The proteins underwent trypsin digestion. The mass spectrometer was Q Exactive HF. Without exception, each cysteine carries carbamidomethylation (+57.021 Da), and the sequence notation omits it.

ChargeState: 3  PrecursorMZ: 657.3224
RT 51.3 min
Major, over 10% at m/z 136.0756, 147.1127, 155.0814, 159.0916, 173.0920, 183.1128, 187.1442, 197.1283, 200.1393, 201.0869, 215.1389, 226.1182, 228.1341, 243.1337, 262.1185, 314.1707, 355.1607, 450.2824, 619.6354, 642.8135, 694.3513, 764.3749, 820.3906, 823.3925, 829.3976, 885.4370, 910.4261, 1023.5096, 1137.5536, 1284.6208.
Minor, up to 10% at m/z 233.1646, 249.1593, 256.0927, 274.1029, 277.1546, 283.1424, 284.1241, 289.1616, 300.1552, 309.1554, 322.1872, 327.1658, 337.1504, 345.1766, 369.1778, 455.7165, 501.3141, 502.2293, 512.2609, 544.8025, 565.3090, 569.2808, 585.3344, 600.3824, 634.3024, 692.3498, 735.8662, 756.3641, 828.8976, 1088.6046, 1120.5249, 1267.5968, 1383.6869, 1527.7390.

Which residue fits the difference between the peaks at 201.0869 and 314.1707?
The step is 113.0838; leucine or isoleucine (L/I) has residue mass 113.0841 and matches it.

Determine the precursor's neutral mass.
Multiplying (m/z − 1.00728) by 3 gives a neutral mass of 1968.945 Da.

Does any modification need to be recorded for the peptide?
No.

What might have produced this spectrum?
- AELEGSVFNLSEEDFRK, probability 99%

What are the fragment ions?
- y1, 147.1127
- a2, 173.0920
- internal-NL-CO, 200.1393
- b2, 201.0869
- internal-EL-CO, 215.1389
- internal-NL, 228.1341
- internal-EL, 243.1337
- internal-EGS-H2O, 256.0927
- internal-FN, 262.1185
- internal-EGS, 274.1029
- internal-LEG, 300.1552
- b3, 314.1707
- y3, 450.2824
- y7^2+, 455.7165
- y8^2+, 512.2609
- y4, 565.3090
- y9^2+, 569.2808
- y10-NH3^2+, 634.3024
- y10^2+, 642.8135
- y11^2+, 692.3498
- y5, 694.3513
- y12^2+, 735.8662
- y13^2+, 764.3749
- y14-NH3^2+, 820.3906
- y6, 823.3925
- y14^2+, 828.8976
- y14^2+ isotope, 829.3976
- y15^2+, 885.4370
- y7, 910.4261
- y8, 1023.5096
- y9-NH3, 1120.5249
- y9, 1137.5536
- y10-NH3, 1267.5968
- y10, 1284.6208
- y11, 1383.6869
- y13, 1527.7390

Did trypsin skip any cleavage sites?
1, on the C-terminal side of R16.

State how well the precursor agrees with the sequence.
The calculated m/z is 657.3216, so the error is +1.3 ppm.